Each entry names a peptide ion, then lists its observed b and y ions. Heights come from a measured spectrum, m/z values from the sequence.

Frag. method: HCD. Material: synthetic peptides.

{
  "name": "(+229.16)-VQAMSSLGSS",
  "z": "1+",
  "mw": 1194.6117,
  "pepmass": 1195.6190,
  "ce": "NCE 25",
  "data": [[329.239,300,"b1"],[457.297,460,"b2"],[528.334,520,"b3"],[659.375,730,"b4"],[746.407,640,"b5"],[833.439,640,"b6"],[867.388,160,"y9"],[946.523,1000,"b7"],[1003.544,520,"b8"],[1090.576,670,"b9"]]
}

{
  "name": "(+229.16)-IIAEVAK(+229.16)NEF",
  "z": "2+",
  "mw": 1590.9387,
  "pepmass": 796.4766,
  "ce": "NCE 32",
  "data": [[166.086,20,"y1"],[343.254,1000,"b1"],[456.338,600,"b2"],[527.375,320,"b3"],[592.394,340,"b7++"],[649.416,270,"b8++"],[656.418,610,"b4"],[713.937,600,"b9++"],[755.486,450,"b5"],[766.430,320,"y4"],[826.524,310,"b6"],[837.467,510,"y5"],[936.535,380,"y6"],[1065.578,400,"y7"],[1136.615,640,"y8"],[1249.699,930,"y9"]]
}

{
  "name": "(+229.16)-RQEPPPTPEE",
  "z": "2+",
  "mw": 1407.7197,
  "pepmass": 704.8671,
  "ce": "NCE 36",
  "data": [[148.060,30,"y1"],[277.103,110,"y2"],[374.156,1000,"y3"],[386.271,110,"b1"],[419.243,870,"b5++"],[467.769,350,"b6++"],[475.203,30,"y4"],[514.330,110,"b2"],[518.293,520,"b7++"],[566.819,70,"b8++"],[572.256,50,"y5"],[631.341,350,"b9++"],[643.372,810,"b3"],[669.309,270,"y6"],[740.425,140,"b4"],[766.362,390,"y7"],[837.478,60,"b5"],[1035.578,590,"b7"],[1261.674,20,"b9"]]
}

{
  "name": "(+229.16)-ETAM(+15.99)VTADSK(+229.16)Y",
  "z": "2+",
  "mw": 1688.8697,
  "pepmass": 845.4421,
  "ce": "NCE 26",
  "data": [[359.213,167,"b1"],[626.371,1000,"y3"],[754.905,333,"b10++"],[777.401,167,"b5"],[812.435,167,"y5"],[913.483,333,"y6"],[1012.551,167,"y7"],[1064.513,667,"b8"],[1331.671,167,"y10"]]
}

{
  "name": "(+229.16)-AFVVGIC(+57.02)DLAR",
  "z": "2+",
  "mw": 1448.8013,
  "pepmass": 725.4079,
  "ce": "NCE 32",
  "data": [[175.119,560,"y1"],[246.156,50,"y2"],[301.207,540,"b1"],[359.240,1000,"y3"],[448.276,500,"b2"],[474.267,60,"y4"],[547.344,650,"b3"],[634.298,80,"y5"],[646.413,510,"b4"],[703.434,390,"b5"],[747.382,60,"y6"],[804.403,460,"y7"],[816.518,360,"b6"],[903.472,490,"y8"],[976.549,70,"b7"],[1002.540,310,"y9"],[1091.576,700,"b8"],[1149.609,460,"y10"],[1204.660,110,"b9"],[1275.697,150,"b10"]]
}

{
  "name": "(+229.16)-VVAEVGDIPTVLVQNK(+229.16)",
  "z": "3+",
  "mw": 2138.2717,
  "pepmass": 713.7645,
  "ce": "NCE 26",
  "data": [[309.692,42,"y3++"],[376.276,208,"y1"],[490.319,375,"y2"],[564.353,500,"y8++"],[618.377,667,"y3"],[628.387,125,"b4"],[717.446,417,"y4"],[727.455,42,"b5"],[830.530,333,"y5"],[899.504,583,"b7"],[929.598,42,"y6"],[1012.588,1000,"b8"],[1127.699,250,"y8"]]
}

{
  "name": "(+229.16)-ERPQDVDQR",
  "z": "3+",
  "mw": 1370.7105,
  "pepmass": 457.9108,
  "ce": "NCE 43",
  "data": [[175.119,260,"y1"],[258.161,50,"b2++"],[303.178,1000,"y2"],[306.687,20,"b3++"],[359.213,90,"b1"],[370.716,40,"b4++"],[418.204,60,"y3"],[428.230,520,"b5++"],[477.764,60,"b6++"],[507.260,20,"y8++"],[515.314,20,"b2"],[517.273,80,"y4"],[535.277,330,"b7++"],[599.307,30,"b8++"],[612.367,50,"b3"],[632.300,60,"y5"],[740.425,10,"b4"],[760.358,30,"y6"],[855.452,20,"b5"],[857.411,50,"y7"]]
}

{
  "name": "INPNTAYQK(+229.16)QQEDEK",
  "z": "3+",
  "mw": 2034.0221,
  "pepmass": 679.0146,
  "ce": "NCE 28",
  "data": [[147.113,20,"y1"],[228.134,250,"b2"],[276.155,60,"y2"],[567.304,30,"y7++"],[631.333,40,"y8++"],[712.865,130,"y9++"],[748.383,190,"y10++"],[798.907,170,"y11++"],[855.928,100,"y12++"],[904.455,1000,"y13++"],[961.476,30,"y14++"]]
}

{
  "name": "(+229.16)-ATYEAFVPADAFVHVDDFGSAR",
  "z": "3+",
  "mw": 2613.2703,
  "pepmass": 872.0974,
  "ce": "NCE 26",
  "data": [[175.119,60,"y1"],[246.156,20,"y2"],[301.207,40,"b1"],[333.188,10,"y3"],[390.210,30,"y4"],[502.233,670,"y9++"],[537.278,400,"y5"],[551.767,180,"y10++"],[565.318,30,"b3"],[625.302,130,"y11++"],[652.305,130,"y6"],[660.820,360,"y12++"],[694.361,100,"b4"],[718.334,50,"y13++"],[765.398,390,"b5"],[767.332,320,"y7"],[802.379,900,"y15++"],[851.913,70,"y16++"],[866.400,610,"y8"],[874.946,330,"b14++"],[912.466,570,"b6"],[924.480,170,"b15++"],[960.966,40,"y18++"],[981.994,70,"b16++"],[1003.459,510,"y9"],[1011.535,1000,"b7"],[1039.507,220,"b17++"],[1102.528,180,"y10"],[1179.625,20,"b9"],[1249.596,80,"y11"],[1294.652,100,"b10"],[1320.633,30,"y12"],[1365.689,40,"b11"],[1435.660,20,"y13"],[1512.757,30,"b12"],[1603.750,140,"y15"],[1611.826,50,"b13"]]
}

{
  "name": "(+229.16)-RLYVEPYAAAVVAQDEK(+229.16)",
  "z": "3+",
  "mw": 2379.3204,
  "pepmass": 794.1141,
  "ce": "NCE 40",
  "data": [[331.713,30,"b3++"],[376.276,300,"y1"],[381.247,40,"b4++"],[386.271,40,"b1"],[445.768,320,"b5++"],[494.295,560,"b6++"],[499.355,10,"b2"],[505.318,420,"y2"],[575.827,670,"b7++"],[611.345,1000,"b8++"],[620.345,300,"y3"],[646.864,930,"b9++"],[662.419,30,"b3"],[682.382,420,"b10++"],[731.916,50,"b11++"],[748.404,180,"y4"],[761.487,60,"b4"],[819.441,390,"y5"],[890.530,270,"b5"],[918.509,220,"y6"],[987.582,10,"b6"],[1017.578,60,"y7"],[1088.615,40,"y8"],[1150.646,80,"b7"],[1159.652,20,"y9"],[1221.683,70,"b8"],[1230.689,10,"y10"],[1292.720,70,"b9"],[1363.757,100,"b10"],[1462.826,20,"b11"]]
}

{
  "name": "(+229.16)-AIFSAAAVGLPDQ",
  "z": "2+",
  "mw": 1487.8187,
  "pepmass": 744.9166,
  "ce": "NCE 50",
  "data": [[147.076,380,"y1"],[262.103,530,"y2"],[301.207,1000,"b1"],[359.156,210,"y3"],[414.291,710,"b2"],[561.360,410,"b3"],[648.392,550,"b4"],[719.429,580,"b5"],[790.466,410,"b6"],[861.503,140,"b7"]]
}

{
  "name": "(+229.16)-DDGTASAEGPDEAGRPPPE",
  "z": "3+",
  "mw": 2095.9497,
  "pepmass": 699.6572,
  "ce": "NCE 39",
  "data": [[148.060,1000,"y1"],[245.113,676,"y2"],[342.166,765,"y3"],[345.197,662,"b1"],[439.219,882,"y4"],[460.224,353,"b2"],[517.246,132,"b3"],[618.293,500,"b4"],[652.341,515,"y6"],[689.330,515,"b5"],[723.378,500,"y7"],[776.362,412,"b6"],[829.876,132,"b15++"],[847.399,265,"b7"],[852.421,279,"y8"],[967.448,265,"y9"],[976.442,353,"b8"],[1033.464,162,"b9"],[1064.501,191,"y10"],[1121.522,235,"y11"]]
}